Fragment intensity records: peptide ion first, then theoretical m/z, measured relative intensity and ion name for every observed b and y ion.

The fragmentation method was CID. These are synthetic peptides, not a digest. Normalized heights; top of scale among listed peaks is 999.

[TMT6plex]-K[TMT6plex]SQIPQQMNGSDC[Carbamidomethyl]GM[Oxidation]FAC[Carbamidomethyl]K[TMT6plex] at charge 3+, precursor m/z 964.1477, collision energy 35
376.276 315 y1
377.710 53 y4(2+)
401.763 315 b3(2+)
458.305 210 b4(2+)
536.306 315 y2
559.753 105 y7(2+)
570.861 158 b6(2+)
587.428 53 b1
607.344 421 y3
634.890 526 b7(2+)
660.783 53 y9(2+)
674.460 53 b2
689.294 53 y10(2+)
700.410 421 b8(2+)
746.315 105 y11(2+)
754.412 263 y4
757.432 473 b9(2+)
785.942 158 b10(2+)
802.519 210 b3
811.835 158 y12(2+)
829.458 210 b11(2+)
886.972 579 b12(2+)
901.447 210 y5
915.603 999 b4
939.894 158 y14(2+)
988.420 315 y15(2+)
995.498 158 b14(2+)
1044.962 105 y16(2+)
1069.016 210 b15(2+)
1108.992 53 y17(2+)
1118.499 263 y7
1140.714 105 b6
1142.550 158 b16(2+)
1152.508 53 y18(2+)
1178.068 158 b17(2+)
1233.526 105 y8
1258.084 210 b18(2+)
1268.773 105 b7
1377.580 210 y10
1399.813 105 b8
1491.623 158 y11
1513.856 53 b9
1622.663 105 y12
1750.722 53 y13
1772.937 105 b12

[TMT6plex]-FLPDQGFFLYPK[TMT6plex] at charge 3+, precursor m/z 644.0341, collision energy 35
237.168 11 y2(2+)
318.700 33 y3(2+)
376.276 119 y1
377.239 43 b1
448.776 11 y5(2+)
473.328 999 y2
490.323 33 b2
587.375 22 b3
614.850 22 y8(2+)
636.392 185 y3
720.890 22 y10(2+)
749.476 65 y4
830.461 11 b5
887.482 76 b6
896.544 22 y5
1034.551 130 b7
1181.619 54 b8
1294.703 33 b9

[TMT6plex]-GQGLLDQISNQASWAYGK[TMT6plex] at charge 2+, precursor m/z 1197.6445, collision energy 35
376.276 111 y1
415.250 63 b2
433.297 127 y2
472.272 111 b3
585.356 159 b4
596.361 190 y3
667.398 238 y4
670.843 32 y10(2+)
698.440 206 b5
813.467 999 b6
848.928 16 y13(2+)
853.477 127 y5
905.470 48 y14(2+)
940.509 238 y6
941.525 285 b7
990.523 16 y16(2+)
1011.546 190 y7
1054.609 270 b8
1139.605 127 y8
1141.641 159 b9
1253.648 174 y9
1255.684 127 b10
1340.680 349 y10
1383.743 174 b11
1453.764 190 y11
1454.780 206 b12
1541.812 127 b13
1581.822 634 y12
1696.849 174 y13
1727.891 63 b14
1798.929 95 b15
1809.933 111 y14
1961.992 79 b16
1980.039 63 y16

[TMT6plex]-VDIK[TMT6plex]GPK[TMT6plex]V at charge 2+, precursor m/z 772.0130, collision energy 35
329.239 130 b1
444.266 629 b2
457.807 30 b4(2+)
475.344 30 y2
486.318 30 b5(2+)
493.842 80 y5(2+)
534.845 10 b6(2+)
550.384 999 y6(2+)
557.350 90 b3
572.397 260 y3
607.897 270 y7(2+)
629.418 480 y4
713.473 430 b7(2+)
914.608 350 b4
971.629 140 b5
986.676 240 y5
1099.760 490 y6
1214.787 250 y7

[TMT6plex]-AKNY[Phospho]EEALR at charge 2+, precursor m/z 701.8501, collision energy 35
244.645 30 y4(2+)
288.203 180 y2
309.166 20 y5(2+)
359.240 569 y3
393.691 50 b4(2+)
429.302 400 b2
430.681 250 y6(2+)
458.212 60 b5(2+)
487.703 729 y7(2+)
488.283 669 y4
522.734 110 b6(2+)
543.345 250 b3
551.750 549 y8(2+)
558.252 330 b7(2+)
614.794 170 b8(2+)
617.325 200 y5
786.375 100 b4
860.355 150 y6
915.417 380 b5
974.398 340 y7
1044.460 679 b6
1102.493 10 y8
1115.497 440 b7
1228.581 999 b8

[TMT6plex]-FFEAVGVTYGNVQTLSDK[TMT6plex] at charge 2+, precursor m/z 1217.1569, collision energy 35
376.276 370 y1
377.239 180 b1
491.303 80 y2
524.307 170 b2
578.335 300 y3
653.350 739 b3
691.419 130 y4
724.387 909 b4
792.466 270 y5
805.933 10 y13(2+)
823.455 949 b5
880.477 719 b6
920.525 210 y6
955.507 10 y16(2+)
979.545 799 b7
1019.593 160 y7
1080.593 350 b8
1133.636 160 y8
1190.658 599 y9
1243.656 90 b9
1300.677 90 b10
1353.721 440 y10
1414.720 130 b11
1454.769 999 y11
1513.789 260 b12
1553.837 170 y12
1610.859 989 y13
1641.847 150 b13
1709.927 270 y14
1742.895 50 b14
1780.964 250 y15
1855.979 100 b15
1910.007 60 y16
1943.011 30 b16

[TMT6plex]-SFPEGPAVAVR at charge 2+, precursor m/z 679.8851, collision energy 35
317.202 230 b1
345.224 20 y3
444.293 20 y4
448.253 20 y9(2+)
464.271 370 b2
521.788 10 y10(2+)
561.323 20 b3
612.383 60 y6
669.404 480 y7
690.366 250 b4
747.387 140 b5
798.447 60 y8
895.500 999 y9
915.477 170 b7
1014.546 130 b8
1042.568 230 y10
1085.583 140 b9
1184.651 150 b10

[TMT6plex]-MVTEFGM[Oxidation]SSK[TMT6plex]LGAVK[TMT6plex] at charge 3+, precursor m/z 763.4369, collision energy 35
376.276 999 y1
603.403 999 y4
690.369 999 b4
716.487 500 y5
786.912 500 b10(2+)
843.454 500 b11(2+)
915.016 500 y13(2+)

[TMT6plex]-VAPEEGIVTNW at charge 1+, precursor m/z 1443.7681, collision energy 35
400.276 20 b2
497.328 10 b3
626.371 170 b4
755.414 410 b5
812.435 380 b6
818.404 10 y7
925.519 839 b7
1024.588 999 b8
1044.500 400 y9
1115.537 240 y10
1125.635 380 b9
1239.678 809 b10

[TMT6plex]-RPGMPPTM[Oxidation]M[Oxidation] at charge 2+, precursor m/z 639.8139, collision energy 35
386.271 10 b1
557.291 30 b8(2+)
608.242 999 y5
671.386 20 b4
893.357 10 y8

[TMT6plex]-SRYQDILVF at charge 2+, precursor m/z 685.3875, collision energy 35
265.155 30 y2
382.716 30 b4(2+)
440.230 529 b5(2+)
496.772 260 b6(2+)
553.314 999 b7(2+)
602.848 999 b8(2+)
606.350 30 y5
636.367 20 b3
764.425 20 b4
879.452 60 b5
992.536 90 b6
1105.620 180 b7
1204.689 20 b8

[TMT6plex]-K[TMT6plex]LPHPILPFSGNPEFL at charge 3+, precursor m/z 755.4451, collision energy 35
279.170 20 y2
467.816 20 b4(2+)
505.266 80 y4
572.884 30 b6(2+)
587.428 170 b1
619.309 50 y5
629.426 80 b7(2+)
734.385 10 y13(2+)
795.003 30 b10(2+)
823.513 50 b11(2+)
880.535 999 b12(2+)
934.624 10 b4
993.582 250 b14(2+)
1007.483 10 y9
1067.117 10 b15(2+)